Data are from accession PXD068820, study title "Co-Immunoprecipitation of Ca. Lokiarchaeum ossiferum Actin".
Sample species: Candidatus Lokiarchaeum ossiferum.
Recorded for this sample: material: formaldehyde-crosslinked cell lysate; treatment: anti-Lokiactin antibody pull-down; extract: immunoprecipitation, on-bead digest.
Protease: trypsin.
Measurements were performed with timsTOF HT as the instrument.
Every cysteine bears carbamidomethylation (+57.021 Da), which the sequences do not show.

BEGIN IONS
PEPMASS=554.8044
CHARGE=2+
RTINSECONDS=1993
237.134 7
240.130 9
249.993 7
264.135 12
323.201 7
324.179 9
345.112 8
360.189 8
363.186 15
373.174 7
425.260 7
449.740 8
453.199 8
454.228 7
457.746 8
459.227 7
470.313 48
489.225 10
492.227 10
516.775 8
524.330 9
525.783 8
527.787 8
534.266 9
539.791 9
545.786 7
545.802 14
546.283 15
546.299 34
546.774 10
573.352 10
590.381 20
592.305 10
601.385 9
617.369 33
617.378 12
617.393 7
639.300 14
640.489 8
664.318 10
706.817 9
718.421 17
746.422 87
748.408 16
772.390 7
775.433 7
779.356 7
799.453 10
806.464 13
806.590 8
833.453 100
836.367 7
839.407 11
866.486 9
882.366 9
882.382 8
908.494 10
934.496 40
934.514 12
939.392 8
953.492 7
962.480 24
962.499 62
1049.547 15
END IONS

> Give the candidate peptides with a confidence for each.
RLSLFESEK
Confidence in the match: 99%
Other contenders: none found

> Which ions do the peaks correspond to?
b7+: 833.453
b6+: 746.422
b8+: 962.499
b4+: 470.313
y8-H2O+: 934.496
y3+: 363.186
precursor-NH3++: 546.283
precursor-H2O++: 545.802
y5+: 639.300
b5+: 617.378
y7+: 839.407
y4+: 492.227

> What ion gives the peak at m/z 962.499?
What appears at m/z 962.499 is b8+, namely the first 8 residues (RLSLFESE), charge 1+.

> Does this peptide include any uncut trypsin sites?
The count is 1, after R1.